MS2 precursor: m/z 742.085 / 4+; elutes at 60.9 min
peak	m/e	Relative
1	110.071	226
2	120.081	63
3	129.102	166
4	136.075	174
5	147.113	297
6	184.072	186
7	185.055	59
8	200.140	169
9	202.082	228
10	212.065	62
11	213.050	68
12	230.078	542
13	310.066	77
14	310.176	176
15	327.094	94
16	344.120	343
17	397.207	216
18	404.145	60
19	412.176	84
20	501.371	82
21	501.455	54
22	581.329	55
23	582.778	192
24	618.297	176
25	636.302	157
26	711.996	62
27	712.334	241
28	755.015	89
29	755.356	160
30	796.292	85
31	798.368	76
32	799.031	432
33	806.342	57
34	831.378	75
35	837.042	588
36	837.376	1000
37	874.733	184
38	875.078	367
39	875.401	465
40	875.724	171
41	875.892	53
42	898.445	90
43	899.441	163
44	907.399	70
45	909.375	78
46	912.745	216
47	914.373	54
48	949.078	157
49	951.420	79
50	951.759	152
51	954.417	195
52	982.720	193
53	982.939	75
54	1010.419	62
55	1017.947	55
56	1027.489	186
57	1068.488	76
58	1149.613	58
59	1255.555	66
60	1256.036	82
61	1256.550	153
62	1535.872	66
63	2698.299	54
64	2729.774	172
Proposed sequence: N[Deamidated]NNIDMEVERPSNSEAHETDTAISYK, 0.55; or NN[Deamidated]NIDMEVERPSNSEAHETDTAISYK, 0.40
Protein match: Cordon-bleu protein-like 1 (COBLL1, Q53SF7)
Residues: 552-577
Species: Homo sapiens
Measured neutral mass: 2964.311 Da
Identified fragments, taking the likeliest candidate:
imm. H	110.07
y1-H2O	129.10
imm. Y	136.08
y1	147.11
a2	202.08
b2-H2O	212.07
b2-NH3	213.05
b2	230.08
y2	310.18
b3-NH3	327.09
b3	344.12
y3	397.21
y5	581.33
y10 2+	582.78
y11 2+	618.30
y19 3+	712.00
y20 3+	755.02
y20 3+ isotope	755.36
y22 3+	837.04
y22 3+ isotope	837.38
y23 3+	874.73
y16 2+	875.40
y8	898.45
y24 3+	912.75
y9	1027.49

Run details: This sample is of Homo sapiens origin. Sample details: method: Q Exactive, LC-MS/MS. Digest: trypsin. Precursors were fragmented using HCD.